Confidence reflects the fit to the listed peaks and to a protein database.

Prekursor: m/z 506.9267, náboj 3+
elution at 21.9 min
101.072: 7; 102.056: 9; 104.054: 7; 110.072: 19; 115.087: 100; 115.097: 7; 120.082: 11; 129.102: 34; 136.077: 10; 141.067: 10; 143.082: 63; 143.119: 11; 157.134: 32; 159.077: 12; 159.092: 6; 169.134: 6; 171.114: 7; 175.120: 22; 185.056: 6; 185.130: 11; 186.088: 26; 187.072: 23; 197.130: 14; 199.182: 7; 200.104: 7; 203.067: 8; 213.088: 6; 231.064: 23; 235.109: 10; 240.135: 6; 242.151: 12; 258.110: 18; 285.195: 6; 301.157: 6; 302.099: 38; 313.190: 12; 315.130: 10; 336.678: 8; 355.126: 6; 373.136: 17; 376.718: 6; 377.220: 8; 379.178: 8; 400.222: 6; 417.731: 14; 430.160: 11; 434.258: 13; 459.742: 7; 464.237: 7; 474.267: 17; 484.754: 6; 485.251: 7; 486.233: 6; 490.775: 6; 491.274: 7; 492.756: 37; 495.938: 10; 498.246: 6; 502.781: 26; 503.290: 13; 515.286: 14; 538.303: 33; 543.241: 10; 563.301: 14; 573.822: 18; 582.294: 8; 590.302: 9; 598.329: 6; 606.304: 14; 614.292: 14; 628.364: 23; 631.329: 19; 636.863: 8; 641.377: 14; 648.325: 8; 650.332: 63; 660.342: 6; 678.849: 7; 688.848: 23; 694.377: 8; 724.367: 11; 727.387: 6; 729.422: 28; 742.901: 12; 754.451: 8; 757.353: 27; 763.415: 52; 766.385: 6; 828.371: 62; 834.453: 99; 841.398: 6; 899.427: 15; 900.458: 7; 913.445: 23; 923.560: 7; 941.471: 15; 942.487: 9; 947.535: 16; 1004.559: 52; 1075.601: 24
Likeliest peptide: AADDAAGLAISEKMR
Conf.: 0.99
Runners-up: -
Explained intensity: 55%; Bond coverage: 13 of 14; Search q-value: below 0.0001; Protein match: Flagellin (GFC01_04115, A0A6N7INB4); Position in protein: 39-53; Precursor neutral mass: 1517.758 Da; Order not shown by the fragments: K13-M14
Identified fragments: E immonium (102.056), M immonium (104.054), a2 (115.087), b2 (143.082), GL-CO internal (143.119), LA-CO internal (157.134), AD-CO internal (159.077), GL internal (171.114), y1 (175.120), LA internal (185.130), AD internal (187.072), AAG internal (200.104), DD-CO internal (203.067), DD internal (231.064), AGL internal (242.151), b3 (258.110), ADD internal (302.099), AAGL internal (313.190), DAAG internal (315.130), b4-H2O (355.126), b4 (373.136), y7 2+ (417.731), y3 (434.258), y9 2+ (502.781), y10 2+ (538.303), y4 (563.301), y11 2+ (573.822), y12 2+ (631.329), y5 (650.332), y13 2+ (688.848), y14 2+ (724.367), y6 (763.415), y7 (834.453), y8 (947.535), y9 (1004.559), y10 (1075.601)

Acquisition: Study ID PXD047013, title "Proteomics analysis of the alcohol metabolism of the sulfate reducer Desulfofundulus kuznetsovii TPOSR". Sample from Desulfofundulus sp. TPOSR. The study asks which enzymes a newly isolated thermophilic sulfate reducer uses to oxidise methanol, since its methyl transferase operon is incomplete. Cells were grown with sulfate and methanol, ethanol or lactate as electron donor, in medium with or without cobalt and vitamin B12, and whole-cell proteomes were compared by label-free quantification. The sample: strain: TPOSR (DSM 110707); genome: GCF_011393055.1; material: cells; treatment: lactate (20 mM) as electron donor; time: mid-exponential phase. Digest: trypsin. Fragmentation by HCD; spectra measured on Orbitrap Exploris 480.